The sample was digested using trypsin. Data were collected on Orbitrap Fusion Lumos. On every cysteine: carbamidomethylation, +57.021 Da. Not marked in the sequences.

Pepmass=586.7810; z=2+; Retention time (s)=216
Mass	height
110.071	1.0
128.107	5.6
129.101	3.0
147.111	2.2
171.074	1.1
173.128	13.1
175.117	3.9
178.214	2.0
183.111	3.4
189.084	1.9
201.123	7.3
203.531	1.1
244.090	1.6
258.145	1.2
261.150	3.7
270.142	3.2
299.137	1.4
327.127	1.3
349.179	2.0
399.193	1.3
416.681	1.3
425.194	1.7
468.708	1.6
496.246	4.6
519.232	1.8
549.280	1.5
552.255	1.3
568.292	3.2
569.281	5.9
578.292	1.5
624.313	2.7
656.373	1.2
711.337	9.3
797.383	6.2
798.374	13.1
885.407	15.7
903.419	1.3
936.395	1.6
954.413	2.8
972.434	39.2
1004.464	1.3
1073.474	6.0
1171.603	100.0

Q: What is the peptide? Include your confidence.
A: VTSSSSQFSSR
Posterior probability: 99%

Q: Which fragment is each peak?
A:
m/z 175.117: y1
m/z 349.179: y3
m/z 496.246: y4
m/z 624.313: y5
m/z 711.337: y6
m/z 798.374: y7
m/z 885.407: y8
m/z 972.434: y9
m/z 1073.474: y10
m/z 201.123: b2
m/z 954.413: y9-H2O
m/z 183.111: b2-H2O
m/z 270.142: b3-H2O
m/z 173.128: a2
m/z 171.074: TS-H2O internal
m/z 189.084: TS internal

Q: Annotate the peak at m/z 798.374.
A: Ion: y7. m/z: 798.374. Corresponds to the last 7 residues (SSQFSSR), charge 1+.